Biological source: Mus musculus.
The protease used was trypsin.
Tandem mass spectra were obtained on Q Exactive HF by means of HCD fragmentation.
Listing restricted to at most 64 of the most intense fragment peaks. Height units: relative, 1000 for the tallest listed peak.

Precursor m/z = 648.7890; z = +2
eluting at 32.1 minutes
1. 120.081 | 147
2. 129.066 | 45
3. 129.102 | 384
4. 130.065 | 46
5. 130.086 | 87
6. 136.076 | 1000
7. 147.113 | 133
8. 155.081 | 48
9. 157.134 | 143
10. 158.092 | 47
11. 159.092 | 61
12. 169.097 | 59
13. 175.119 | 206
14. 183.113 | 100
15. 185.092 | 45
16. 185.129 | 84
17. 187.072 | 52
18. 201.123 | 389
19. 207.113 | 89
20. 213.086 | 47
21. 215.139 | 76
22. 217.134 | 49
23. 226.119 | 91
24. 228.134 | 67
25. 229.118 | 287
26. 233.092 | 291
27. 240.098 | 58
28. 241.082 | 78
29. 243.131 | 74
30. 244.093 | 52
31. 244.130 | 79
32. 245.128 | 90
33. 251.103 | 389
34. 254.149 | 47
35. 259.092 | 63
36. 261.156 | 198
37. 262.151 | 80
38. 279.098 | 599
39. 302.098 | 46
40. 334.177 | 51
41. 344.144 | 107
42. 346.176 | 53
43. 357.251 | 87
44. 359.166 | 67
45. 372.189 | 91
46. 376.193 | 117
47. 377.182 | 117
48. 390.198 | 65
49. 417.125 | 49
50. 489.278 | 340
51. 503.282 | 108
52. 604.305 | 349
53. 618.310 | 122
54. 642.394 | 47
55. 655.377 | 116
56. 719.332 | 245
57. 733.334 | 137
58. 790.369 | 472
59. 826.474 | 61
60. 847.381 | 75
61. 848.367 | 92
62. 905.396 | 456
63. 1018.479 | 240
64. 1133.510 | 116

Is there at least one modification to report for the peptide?
None to report.

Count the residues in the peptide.
The peptide has 11 residues.

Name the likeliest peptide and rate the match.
{"YDLDADDINSR": "firm, 99%"}

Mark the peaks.
- 175.119: y1
- 262.151: y2
- 376.193: y3
- 489.278: y4
- 604.305: y5
- 719.332: y6
- 790.369: y7
- 905.396: y8
- 1018.479: y9
- 1133.510: y10
- 279.098: b2
- 158.092: y1-NH3
- 359.166: y3-NH3
- 251.103: a2
- 187.072: int(DA)
- 201.123: int(DL-CO)
- 228.134: int(IN)
- 229.118: int(DL)
- 302.098: int(DAD)
- 344.144: int(DLD)
- 417.125: int(DADD)
- 136.076: immonium Y

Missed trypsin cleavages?
None present.

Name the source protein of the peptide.
Aquaporin-1 (Aqp1, Q02013), residues 253 to 263.

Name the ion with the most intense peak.
At m/z 136.076 the ion is immonium Y, which denotes the immonium ion of tyrosine.